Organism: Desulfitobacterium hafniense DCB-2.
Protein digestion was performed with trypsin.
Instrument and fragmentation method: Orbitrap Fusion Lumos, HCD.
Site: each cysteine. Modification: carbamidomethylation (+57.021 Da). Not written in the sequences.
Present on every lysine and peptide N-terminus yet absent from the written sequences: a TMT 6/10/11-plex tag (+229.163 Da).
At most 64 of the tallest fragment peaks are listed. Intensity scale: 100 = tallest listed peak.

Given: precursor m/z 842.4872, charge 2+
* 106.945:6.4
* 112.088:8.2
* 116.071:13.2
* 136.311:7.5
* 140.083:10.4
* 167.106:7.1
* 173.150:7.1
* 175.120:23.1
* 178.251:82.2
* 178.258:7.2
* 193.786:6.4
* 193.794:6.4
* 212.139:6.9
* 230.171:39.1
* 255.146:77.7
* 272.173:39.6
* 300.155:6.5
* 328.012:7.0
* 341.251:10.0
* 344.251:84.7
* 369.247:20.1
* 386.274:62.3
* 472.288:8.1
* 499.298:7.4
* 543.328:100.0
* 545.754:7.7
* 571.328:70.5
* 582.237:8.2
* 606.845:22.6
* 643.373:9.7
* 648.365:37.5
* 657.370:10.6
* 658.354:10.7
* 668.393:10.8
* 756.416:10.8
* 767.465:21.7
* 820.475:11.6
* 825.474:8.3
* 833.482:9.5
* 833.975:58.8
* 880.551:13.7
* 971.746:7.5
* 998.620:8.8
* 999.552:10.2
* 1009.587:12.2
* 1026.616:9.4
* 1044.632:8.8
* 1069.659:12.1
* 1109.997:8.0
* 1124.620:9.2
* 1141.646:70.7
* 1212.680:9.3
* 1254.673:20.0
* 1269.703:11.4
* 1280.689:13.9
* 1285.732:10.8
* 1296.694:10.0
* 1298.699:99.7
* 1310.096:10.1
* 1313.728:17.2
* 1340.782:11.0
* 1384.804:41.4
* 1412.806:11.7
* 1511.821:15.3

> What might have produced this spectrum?
RPTTVLEDATVPR - 99%

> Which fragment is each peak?
175.120 (y1); 272.173 (y2); 472.288 (y4); 543.328 (y5); 658.354 (y6); 999.552 (y9); 1298.699 (y12); 386.274 (b1); 1026.616 (b7); 1141.646 (b8); 571.328 (b8^2); 1212.680 (b9); 606.845 (b9^2); 1313.728 (b10); 657.370 (b10^2); 1412.806 (b11); 255.146 (y2-NH3); 1280.689 (y12-H2O); 668.393 (b4-NH3); 767.465 (b5-NH3); 880.551 (b6-NH3); 1009.587 (b7-NH3); 1124.620 (b8-NH3); 1296.694 (b10-NH3); 648.365 (b10-H2O^2); 998.620 (a7); 1285.732 (a10); 1384.804 (a11); 833.482 (parent-H2O^2); 833.975 (parent-NH3^2); 300.155 (int PTT); 112.088 (immonium R-NH3); 230.171 (tag ion)

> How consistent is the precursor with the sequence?
m/z (calc) = 842.4832; error = +4.8 ppm.

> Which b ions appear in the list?
b1, b7, b8, b9, b10 and b11.